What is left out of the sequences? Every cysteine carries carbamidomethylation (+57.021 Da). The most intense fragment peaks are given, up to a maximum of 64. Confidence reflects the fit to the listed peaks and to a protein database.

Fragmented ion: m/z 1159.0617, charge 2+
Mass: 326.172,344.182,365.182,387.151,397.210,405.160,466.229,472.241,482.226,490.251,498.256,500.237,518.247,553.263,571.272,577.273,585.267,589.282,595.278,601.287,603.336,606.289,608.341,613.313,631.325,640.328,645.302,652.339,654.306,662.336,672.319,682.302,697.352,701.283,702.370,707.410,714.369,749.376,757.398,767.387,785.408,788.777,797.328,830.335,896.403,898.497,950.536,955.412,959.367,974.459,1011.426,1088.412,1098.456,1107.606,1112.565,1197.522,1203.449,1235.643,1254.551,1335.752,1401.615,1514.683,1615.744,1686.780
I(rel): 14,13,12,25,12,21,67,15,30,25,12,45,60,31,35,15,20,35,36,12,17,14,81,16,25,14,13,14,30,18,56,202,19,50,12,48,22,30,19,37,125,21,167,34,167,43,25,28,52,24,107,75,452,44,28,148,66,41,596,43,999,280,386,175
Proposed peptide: ISSTELATIFGVSDVDSETW[+31.9898]K
Chance of being right: 90%
Share of listed intensity explained: 78%
Bond coverage: 15 of 20
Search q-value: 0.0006
Residues whose order the peaks leave open: I1-E5, W20-K21
Fragment ions:
326.17,TEL-H2O internal
344.18,TEL internal
365.18,y2
405.16,SSTE internal
466.23,y3
490.25,a5
500.24,b5-H2O
518.25,b5
595.28,y4
603.34,a6
613.31,b6-H2O
631.33,b6
682.30,y5
702.37,b7
785.41,b8-H2O
797.33,y6
896.40,y7
898.50,b9-H2O
1011.43,y8
1098.46,y9
1197.52,y10
1254.55,y11
1401.62,y12
1514.68,y13
1615.74,y14
1686.78,y15

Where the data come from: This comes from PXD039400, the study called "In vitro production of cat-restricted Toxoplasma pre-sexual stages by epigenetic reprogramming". The study's record names Homo sapiens and Toxoplasma gondii RH. Digestion protease: trypsin. Spectrometer: Q Exactive HF.